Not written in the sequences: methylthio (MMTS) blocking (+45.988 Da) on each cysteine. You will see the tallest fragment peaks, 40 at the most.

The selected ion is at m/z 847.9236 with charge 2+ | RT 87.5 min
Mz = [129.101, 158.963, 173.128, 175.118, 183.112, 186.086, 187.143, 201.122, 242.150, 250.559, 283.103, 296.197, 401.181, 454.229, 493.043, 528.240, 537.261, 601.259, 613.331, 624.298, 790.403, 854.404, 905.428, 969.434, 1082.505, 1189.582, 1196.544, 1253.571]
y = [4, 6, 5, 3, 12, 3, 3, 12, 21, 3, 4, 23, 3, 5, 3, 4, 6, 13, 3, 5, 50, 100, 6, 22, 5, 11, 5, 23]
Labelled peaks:
454.229,y4
601.259,y5 +M[Oxidation]
854.404,y8 +PGV
969.434,y9 +D
1082.505,y10 +L
1196.544,y11 +N
1253.571,y12 +G
201.122,b2 +VT
613.331,b6
129.101,y1-H2O
537.261,y5-CH4SO
790.403,y8-CH4SO
905.428,y9-CH4SO
1189.582,y12-CH4SO
183.112,b2-H2O
296.197,b3-H2O
173.128,a2
186.086,internal-QG
242.150,internal-LQ
401.181,internal-PGVM[Oxidation]
Suggested sequence: VTLQGNLDPGVM[Oxidation]YGSK
Confidence in the match: 0.99
Next best: none in contention
Modifications: oxidation on M12
Elemental formula: C73H119N19O25S
Monoisotopic mass: 1693.8345 Da
From protein: Uroporphyrinogen decarboxylase (HEM12, P32347)
Residues: 296-311
Organism: Saccharomyces cerevisiae
Observed mass: 1693.833 Da
Order not fixed by the main ion series: V1-T2, L3-Q4, P9-V11, Y13-K16

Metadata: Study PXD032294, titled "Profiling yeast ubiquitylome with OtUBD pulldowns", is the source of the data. Material from Saccharomyces cerevisiae was analysed. The sample: material: whole cell lysate, affinity pulldown eluate; medium: YPD; time: mid-exponential phase. Digestion protease: trypsin. MS instrument: Q Exactive.